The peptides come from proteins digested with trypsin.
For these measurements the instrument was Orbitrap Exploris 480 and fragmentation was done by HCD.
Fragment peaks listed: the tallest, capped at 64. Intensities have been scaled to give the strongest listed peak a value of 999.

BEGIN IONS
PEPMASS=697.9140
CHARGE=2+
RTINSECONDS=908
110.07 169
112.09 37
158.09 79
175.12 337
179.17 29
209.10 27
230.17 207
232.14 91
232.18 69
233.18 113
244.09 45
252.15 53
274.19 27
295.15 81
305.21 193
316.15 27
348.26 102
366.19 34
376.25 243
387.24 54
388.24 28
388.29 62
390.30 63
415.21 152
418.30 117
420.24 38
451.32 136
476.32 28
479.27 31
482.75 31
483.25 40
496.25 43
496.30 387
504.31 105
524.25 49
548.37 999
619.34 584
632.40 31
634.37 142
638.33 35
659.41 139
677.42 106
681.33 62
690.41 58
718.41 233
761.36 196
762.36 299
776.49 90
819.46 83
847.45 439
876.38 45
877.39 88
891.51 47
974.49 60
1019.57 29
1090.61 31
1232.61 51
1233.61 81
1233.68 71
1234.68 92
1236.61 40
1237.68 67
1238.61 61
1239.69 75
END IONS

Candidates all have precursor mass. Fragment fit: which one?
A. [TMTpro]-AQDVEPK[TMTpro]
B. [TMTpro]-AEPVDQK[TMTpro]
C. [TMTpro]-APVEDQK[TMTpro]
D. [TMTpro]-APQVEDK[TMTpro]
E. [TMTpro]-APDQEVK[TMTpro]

Choice A ([TMTpro]-AQDVEPK[TMTpro]). Matched b and y ions: 11 for A, 3 for B, 3 for C, 3 for D and 3 for E.

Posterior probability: 99%
Ion assignments: 244.09 QD internal; 305.21 whole tag; 348.26 a1; 376.25 b1; 451.32 y1; 476.32 a2; 504.31 b2; 548.37 y2; 619.34 b3; 659.41 y3-H2O; 677.42 y3; 690.41 a4; 718.41 b4; 776.49 y4; 819.46 a5; 847.45 b5; 891.51 y5; 1019.57 y6